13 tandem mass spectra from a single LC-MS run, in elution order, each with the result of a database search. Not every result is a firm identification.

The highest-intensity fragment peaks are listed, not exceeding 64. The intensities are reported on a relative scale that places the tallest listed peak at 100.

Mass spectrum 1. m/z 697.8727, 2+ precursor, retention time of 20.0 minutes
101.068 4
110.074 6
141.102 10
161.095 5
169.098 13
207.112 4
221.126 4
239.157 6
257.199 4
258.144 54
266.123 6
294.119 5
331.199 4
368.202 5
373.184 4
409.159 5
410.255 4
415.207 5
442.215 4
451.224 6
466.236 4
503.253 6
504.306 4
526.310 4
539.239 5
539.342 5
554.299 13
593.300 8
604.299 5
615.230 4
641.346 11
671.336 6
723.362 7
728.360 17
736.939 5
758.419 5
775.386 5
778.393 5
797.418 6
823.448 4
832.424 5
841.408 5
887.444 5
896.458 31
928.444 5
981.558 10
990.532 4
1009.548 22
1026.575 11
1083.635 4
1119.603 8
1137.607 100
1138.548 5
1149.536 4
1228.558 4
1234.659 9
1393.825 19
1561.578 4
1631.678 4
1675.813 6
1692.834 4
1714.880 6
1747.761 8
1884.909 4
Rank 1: GVLFHSSPALQPAA
Estimated probability: 0.99
Modifications: none | Elemental formula: C64H99N17O18 | Calculated monoisotopic mass: 1393.7354 Da | Intensity explained: 54% | Order not shown by the fragments: G1-H5, P8-A9
Peak identities: immonium H = 110.074; internal PA-CO = 141.102; y2 = 161.095; internal PA = 169.098; y3 = 258.144; a5 = 526.310; b5 = 554.299; b6 = 641.346; b7 = 728.360; b9 = 896.458; a10 = 981.558; b10 = 1009.548; b11-H2O = 1119.603; b11 = 1137.607; b12 = 1234.659

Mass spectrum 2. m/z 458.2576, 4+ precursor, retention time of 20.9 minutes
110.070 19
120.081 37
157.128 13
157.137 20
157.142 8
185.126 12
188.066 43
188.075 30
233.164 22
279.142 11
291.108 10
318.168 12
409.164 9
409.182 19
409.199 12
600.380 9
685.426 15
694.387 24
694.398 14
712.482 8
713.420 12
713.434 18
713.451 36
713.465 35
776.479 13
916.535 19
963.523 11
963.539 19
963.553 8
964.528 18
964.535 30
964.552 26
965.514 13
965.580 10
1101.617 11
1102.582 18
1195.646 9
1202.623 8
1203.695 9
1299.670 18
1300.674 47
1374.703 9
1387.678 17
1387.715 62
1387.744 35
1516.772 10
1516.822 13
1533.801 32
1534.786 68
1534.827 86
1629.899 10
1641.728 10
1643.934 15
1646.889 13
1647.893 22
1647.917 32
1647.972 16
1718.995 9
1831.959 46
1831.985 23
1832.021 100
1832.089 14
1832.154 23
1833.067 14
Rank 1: TVLESPHSLPAKLPGGVQ
Estimated probability: 0.50
Competing matches: something else (confidence 0.50)
Peak identities: immonium H = 110.070; y14++ = 694.387; b9 = 964.528; y12 = 1203.695; y14 = 1387.744; y15 = 1516.822; y16 = 1629.899

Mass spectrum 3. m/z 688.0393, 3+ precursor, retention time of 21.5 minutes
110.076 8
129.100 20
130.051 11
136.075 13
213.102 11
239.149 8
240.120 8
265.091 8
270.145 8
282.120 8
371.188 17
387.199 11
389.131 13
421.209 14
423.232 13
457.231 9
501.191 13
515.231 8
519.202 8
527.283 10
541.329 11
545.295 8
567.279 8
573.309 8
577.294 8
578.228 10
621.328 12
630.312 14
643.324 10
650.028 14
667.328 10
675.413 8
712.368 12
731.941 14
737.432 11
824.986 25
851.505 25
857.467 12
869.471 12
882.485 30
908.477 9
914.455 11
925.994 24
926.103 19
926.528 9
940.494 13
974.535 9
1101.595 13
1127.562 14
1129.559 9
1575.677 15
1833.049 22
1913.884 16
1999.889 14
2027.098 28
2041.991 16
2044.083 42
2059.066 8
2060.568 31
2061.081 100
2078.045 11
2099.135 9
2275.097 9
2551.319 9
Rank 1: NPSDGELIRTQPQRLPQL
Estimated probability: 0.90
Modifications: none | Elemental formula: C88H148N28O29 | Calculated monoisotopic mass: 2061.0967 Da | Intensity explained: 16% | Order not shown by the fragments: G5-E6, I8-Q11, P12-L18
Peak identities: y11++ = 675.413; y12++ = 731.941; y6-NH3 = 737.432; y14++ = 824.986; y7 = 851.505; y15++ = 882.485; y16++ = 925.994; y17++ = 974.535

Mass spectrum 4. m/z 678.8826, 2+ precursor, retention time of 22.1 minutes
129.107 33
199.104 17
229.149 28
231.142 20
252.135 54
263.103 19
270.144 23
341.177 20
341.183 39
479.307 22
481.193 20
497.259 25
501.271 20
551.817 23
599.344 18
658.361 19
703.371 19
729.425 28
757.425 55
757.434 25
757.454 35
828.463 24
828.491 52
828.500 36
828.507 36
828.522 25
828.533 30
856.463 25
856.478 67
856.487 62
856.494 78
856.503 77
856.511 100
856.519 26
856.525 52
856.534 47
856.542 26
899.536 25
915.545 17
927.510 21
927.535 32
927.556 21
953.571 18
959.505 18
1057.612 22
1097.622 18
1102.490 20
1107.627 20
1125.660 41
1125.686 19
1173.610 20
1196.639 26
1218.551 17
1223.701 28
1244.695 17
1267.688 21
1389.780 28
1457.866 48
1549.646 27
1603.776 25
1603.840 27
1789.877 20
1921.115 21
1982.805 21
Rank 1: RPVAFSVVPTAAAA
Estimated probability: 0.90
Modifications: none | Elemental formula: C62H101N17O17 | Calculated monoisotopic mass: 1355.7561 Da | Intensity explained: 13% | Order not shown by the fragments: R1-S6, T10-A11
Peak identities: y6 = 501.271; b6 = 658.361; b7 = 757.434; a8 = 828.507; b8 = 856.503; b9 = 953.571; b11-H2O = 1107.627; b11 = 1125.660

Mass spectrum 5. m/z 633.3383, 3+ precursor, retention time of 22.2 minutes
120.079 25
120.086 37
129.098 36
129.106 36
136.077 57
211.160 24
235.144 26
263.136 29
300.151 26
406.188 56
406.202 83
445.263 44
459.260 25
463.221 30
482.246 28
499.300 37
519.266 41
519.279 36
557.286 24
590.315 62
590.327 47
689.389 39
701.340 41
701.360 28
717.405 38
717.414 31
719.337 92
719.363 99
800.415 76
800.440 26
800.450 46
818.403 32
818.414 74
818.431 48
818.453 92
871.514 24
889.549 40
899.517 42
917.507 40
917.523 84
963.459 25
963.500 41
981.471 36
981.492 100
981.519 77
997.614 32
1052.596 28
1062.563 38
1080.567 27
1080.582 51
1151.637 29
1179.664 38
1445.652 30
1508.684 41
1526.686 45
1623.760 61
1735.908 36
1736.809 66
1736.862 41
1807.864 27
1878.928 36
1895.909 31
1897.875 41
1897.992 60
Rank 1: RVKDFATVYVEAIKDSG
Estimated probability: 0.99
Modifications: none | Elemental formula: C85H136N22O27 | Calculated monoisotopic mass: 1896.9945 Da | Intensity explained: 45% | Order not shown by the fragments: R1-D4, F5-A6, K14-D15, S16-G17
Peak identities: b2-NH3++ = 120.079; immonium Y = 136.077; y4 = 406.188; b8++ = 459.260; internal YVEA = 463.221; y9-H2O++ = 482.246; b4 = 499.300; y5 = 519.279; y6 = 590.315; b10++ = 590.327; y7-H2O = 701.340; b6 = 717.405; y7 = 719.363; y8-H2O = 800.415; b7-H2O = 800.440; y8 = 818.431; b7 = 818.453; b8-H2O = 899.517; b8 = 917.523; y9-H2O = 963.459; y9 = 981.492; a9 = 1052.596; b9-H2O = 1062.563; y10 = 1080.567; b9 = 1080.582; b10 = 1179.664; b15 = 1735.908

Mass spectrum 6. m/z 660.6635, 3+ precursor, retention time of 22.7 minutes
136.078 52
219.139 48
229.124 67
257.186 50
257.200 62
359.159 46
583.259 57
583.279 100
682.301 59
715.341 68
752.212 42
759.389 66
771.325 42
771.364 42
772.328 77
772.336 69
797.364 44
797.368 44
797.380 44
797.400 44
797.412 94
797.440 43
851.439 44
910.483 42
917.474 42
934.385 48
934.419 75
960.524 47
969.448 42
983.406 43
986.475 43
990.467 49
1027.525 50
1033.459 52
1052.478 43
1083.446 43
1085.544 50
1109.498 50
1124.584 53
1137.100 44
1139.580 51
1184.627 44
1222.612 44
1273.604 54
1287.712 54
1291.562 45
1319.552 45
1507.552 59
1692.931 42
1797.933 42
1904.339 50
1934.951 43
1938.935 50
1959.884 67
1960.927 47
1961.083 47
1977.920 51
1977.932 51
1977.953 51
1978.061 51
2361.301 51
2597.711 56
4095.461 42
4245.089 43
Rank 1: KDSTYSLSSTLTLSKADY
Estimated probability: 0.90
Modifications: none | Elemental formula: C86H138N20O33 | Calculated monoisotopic mass: 1978.9735 Da | Intensity explained: 7% | Order not shown by the fragments: K1-S6, L7-S9, T12-Y18
Peak identities: b6 = 682.301; y7 = 797.400; y8 = 910.483; b9 = 969.448; b10-H2O = 1052.478

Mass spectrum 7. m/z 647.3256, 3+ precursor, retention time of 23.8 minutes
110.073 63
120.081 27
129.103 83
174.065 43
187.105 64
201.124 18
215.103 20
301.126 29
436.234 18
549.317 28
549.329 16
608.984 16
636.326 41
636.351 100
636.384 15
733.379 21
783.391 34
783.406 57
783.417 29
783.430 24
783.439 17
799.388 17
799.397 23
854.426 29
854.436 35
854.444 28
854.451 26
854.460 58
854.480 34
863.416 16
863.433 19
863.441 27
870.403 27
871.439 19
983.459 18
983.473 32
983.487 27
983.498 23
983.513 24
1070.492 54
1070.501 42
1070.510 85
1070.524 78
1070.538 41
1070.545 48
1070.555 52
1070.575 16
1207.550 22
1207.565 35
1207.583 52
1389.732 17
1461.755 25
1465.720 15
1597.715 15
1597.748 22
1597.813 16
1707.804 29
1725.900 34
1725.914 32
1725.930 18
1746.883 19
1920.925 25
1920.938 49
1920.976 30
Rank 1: DVKNLYHSEAFSINFR
Estimated probability: 0.99
Modifications: none | Elemental formula: C88H130N24O26 | Calculated monoisotopic mass: 1938.9588 Da | Intensity explained: 34% | Order not shown by the fragments: N4-Y6, N14-R16
Peak identities: immonium H = 110.073; immonium F = 120.081; a2 = 187.105; b2 = 215.103; y3 = 436.234; y4 = 549.317; y15+++ = 608.984; y5 = 636.351; b6 = 733.379; y6 = 783.417; y13++ = 799.388; y14-H2O++ = 854.436; y7 = 854.451; y14++ = 863.441; y8 = 983.498; y9 = 1070.524; y10 = 1207.583; y12-H2O = 1465.720; y13 = 1597.748; y14 = 1725.900

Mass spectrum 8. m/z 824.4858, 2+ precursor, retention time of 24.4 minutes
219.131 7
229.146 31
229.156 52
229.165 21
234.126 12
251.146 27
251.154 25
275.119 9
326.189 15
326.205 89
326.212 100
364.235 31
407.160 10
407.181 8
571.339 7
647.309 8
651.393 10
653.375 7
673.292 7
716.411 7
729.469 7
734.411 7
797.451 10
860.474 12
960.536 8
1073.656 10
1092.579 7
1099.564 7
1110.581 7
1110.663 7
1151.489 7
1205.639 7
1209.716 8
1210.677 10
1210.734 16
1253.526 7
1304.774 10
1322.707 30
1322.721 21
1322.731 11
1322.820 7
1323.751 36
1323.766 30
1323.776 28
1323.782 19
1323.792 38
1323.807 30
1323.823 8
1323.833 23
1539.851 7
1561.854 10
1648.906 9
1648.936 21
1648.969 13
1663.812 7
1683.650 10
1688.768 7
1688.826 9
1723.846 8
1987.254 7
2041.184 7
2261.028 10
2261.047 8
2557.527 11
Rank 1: LHLVSTTKTEVIPPL
Estimated probability: 0.90
Modifications: none | Elemental formula: C76H130N18O22 | Calculated monoisotopic mass: 1646.9607 Da | Intensity explained: 22% | Order not shown by the fragments: L1-H2, V4-T6, T7-I12, P14-L15
Peak identities: y2 = 229.156; b2 = 251.154; y3 = 326.205; b3 = 364.235; b6 = 651.393; b12-NH3++ = 653.375; b7-H2O = 734.411; b12-H2O = 1304.774

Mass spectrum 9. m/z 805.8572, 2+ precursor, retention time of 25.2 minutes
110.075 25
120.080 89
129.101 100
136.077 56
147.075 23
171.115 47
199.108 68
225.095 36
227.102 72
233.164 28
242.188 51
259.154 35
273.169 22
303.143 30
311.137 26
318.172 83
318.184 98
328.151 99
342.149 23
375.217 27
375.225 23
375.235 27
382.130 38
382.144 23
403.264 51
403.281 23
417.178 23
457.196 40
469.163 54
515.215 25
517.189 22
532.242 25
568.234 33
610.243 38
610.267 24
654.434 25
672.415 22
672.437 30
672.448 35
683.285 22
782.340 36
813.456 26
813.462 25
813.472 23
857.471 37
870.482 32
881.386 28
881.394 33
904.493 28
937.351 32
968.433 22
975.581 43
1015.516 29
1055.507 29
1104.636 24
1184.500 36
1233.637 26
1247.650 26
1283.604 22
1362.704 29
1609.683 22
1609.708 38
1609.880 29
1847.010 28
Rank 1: VNNEWATSVGEGGSFG
Estimated probability: 0.60
Competing matches: something else (confidence 0.40)
Peak identities: immonium F = 120.080; b3-NH3 = 311.137; b4 = 457.196; y7 = 610.243; y11 = 968.433

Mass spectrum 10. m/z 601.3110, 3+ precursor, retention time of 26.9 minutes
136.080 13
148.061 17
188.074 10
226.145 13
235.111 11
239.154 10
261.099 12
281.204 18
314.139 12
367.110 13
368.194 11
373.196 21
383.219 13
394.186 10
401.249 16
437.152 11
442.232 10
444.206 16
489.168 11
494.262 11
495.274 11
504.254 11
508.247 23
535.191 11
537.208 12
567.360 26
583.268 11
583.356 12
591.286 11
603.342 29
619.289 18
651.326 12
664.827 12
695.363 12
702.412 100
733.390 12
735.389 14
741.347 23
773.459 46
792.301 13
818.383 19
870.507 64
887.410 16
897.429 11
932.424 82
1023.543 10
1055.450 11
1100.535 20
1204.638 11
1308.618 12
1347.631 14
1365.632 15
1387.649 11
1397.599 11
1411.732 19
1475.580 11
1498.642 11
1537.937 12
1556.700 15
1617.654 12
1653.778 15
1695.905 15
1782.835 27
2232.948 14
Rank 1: DVVHGFYNPAVSRIVE
Estimated probability: 0.90
Modifications: none | Elemental formula: C82H124N22O24 | Calculated monoisotopic mass: 1800.9159 Da | Intensity explained: 36% | Order not shown by the fragments: D1-G5, F6-Y7, S12-V15
Peak identities: y1 = 148.061; b5 = 508.247; b11-H2O++ = 591.286; y5 = 603.342; y6 = 702.412; y7 = 773.459; b7 = 818.383; y8 = 870.507; b8 = 932.424; b10 = 1100.535

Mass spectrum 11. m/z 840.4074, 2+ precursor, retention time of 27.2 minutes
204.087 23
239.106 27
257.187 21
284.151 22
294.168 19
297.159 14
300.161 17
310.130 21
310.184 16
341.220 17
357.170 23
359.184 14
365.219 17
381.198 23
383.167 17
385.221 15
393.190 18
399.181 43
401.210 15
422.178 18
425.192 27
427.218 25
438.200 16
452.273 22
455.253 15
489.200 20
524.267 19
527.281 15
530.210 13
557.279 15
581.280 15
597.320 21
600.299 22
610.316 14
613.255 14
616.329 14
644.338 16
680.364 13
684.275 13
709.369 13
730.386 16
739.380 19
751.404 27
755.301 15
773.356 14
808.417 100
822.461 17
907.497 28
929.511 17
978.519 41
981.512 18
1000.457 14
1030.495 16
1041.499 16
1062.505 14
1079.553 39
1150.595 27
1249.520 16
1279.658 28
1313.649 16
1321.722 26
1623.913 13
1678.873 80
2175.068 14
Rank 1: SDPTEATAVGAVEASFK
Estimated probability: 0.99
Modifications: none | Elemental formula: C72H114N18O28 | Calculated monoisotopic mass: 1678.8050 Da | Intensity explained: 28% | Order not shown by the fragments: S1-D2, P3-T4, V12-K17
Peak identities: b5 = 530.210; y6 = 680.364; b7-H2O = 684.275; y15-H2O++ = 730.386; y15++ = 739.380; y7 = 751.404; y8 = 808.417; y9 = 907.497; y10 = 978.519; b11 = 1000.457; y11 = 1079.553; y12 = 1150.595; y13 = 1279.658

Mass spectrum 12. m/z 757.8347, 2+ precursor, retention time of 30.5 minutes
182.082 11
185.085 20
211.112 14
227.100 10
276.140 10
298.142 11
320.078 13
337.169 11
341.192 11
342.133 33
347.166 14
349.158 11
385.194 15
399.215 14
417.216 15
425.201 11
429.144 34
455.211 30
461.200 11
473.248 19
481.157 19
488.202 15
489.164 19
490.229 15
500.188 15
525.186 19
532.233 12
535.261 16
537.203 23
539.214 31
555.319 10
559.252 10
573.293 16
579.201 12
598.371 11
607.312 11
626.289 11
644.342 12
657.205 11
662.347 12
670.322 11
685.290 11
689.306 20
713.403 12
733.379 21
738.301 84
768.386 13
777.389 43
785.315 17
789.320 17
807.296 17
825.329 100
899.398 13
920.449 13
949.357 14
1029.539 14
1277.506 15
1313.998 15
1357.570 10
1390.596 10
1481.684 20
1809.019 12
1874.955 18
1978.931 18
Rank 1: LNFDSISPEDAGSY
Estimated probability: 0.90
Modifications: none | Elemental formula: C66H95N15O26 | Calculated monoisotopic mass: 1513.6573 Da | Intensity explained: 26% | Order not shown by the fragments: L1-D4, S5-I6, P8-S13
Peak identities: y1 = 182.082; internal PED = 342.133; b4 = 490.229; b5-H2O = 559.252; y7 = 738.301; b7 = 777.389; y8 = 825.329

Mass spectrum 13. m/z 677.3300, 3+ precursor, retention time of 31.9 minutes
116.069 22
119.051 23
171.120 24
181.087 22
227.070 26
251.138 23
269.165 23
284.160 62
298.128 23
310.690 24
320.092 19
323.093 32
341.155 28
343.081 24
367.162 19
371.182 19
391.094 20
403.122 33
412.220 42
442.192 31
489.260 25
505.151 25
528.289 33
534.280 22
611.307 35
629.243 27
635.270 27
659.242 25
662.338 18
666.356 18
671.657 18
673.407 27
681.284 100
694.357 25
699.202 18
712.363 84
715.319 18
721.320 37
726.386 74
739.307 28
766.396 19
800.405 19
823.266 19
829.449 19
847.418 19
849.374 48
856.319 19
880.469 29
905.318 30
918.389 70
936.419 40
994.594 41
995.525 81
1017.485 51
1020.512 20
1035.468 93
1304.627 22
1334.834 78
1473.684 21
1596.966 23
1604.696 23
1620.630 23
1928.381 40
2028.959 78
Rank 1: DPGDPGAAPASVPTAPTPFPAP
Estimated probability: 0.90
Modifications: none | Elemental formula: C92H136N22O30 | Calculated monoisotopic mass: 2028.9793 Da | Intensity explained: 35% | Order not shown by the fragments: D1-A8, P9-A10, P13-A15, P16-T17, P18-F19, P20-A21
Peak identities: y1 = 116.069; y3 = 284.160; internal PGDP = 367.162; y5 = 528.289; y6-H2O = 611.307; precursor-NH3+++ = 671.657; b8 = 681.284; y7 = 726.386; b10 = 849.374; y9-H2O = 880.469; b11-H2O = 918.389; b11 = 936.419; y10 = 995.525; b12 = 1035.468; b15 = 1304.627

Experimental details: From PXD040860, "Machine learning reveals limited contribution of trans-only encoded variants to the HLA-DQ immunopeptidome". The sample under study is from Homo sapiens. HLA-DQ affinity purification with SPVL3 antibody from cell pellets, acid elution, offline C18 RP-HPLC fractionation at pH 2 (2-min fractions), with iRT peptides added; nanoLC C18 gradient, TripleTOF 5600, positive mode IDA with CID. The sample: run type: fraction series; strain: IHW09052; material: HLA-homozygous B lymphoblastoid cells; medium: RPMI with 15% fetal bovine serum and sodium pyruvate; extract: HLA-DQ-bound peptides (SPVL3 antibody affinity eluate); fraction: RP-HPLC fraction 22. The peptides under study were measured in the absence of a protease digestion step. Which instrument? TripleTOF 5600.